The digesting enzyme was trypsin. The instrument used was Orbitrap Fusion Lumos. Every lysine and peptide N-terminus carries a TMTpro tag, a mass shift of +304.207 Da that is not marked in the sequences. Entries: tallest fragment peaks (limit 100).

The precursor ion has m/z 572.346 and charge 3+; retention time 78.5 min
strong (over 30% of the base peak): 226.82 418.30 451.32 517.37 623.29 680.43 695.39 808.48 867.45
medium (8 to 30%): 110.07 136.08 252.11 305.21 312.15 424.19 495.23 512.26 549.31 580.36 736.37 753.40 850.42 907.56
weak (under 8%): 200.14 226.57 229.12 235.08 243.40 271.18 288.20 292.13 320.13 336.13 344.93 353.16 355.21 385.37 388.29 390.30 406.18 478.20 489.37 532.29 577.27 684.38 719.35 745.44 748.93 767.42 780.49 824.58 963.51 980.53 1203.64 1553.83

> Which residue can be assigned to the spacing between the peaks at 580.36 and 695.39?
Taking the difference yields 115.03, in agreement with aspartate (D), residue mass 115.03.

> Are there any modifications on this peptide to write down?
No reportable modification.

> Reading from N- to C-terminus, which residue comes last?
K, that is, lysine.

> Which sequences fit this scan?
LVYQVIDEK (99%)

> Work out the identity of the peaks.
451.32 = y1 | 580.36 = y2 | 695.39 = y3 | 418.30 = b1 | 517.37 = b2 | 680.43 = b3 | 808.48 = b4 | 907.56 = b5 | 390.30 = a1 | 489.37 = a2 | 780.49 = a4 | 229.12 = internal ID | 292.13 = internal YQ | 136.08 = Y immonium | 305.21 = whole tag

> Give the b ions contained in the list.
b1, b2, b3, b4 and b5.

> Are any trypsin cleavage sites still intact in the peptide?
There are none.

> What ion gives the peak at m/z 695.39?
Ion y3 is the peak at m/z 695.39: the last 3 residues (DEK), charge 1+.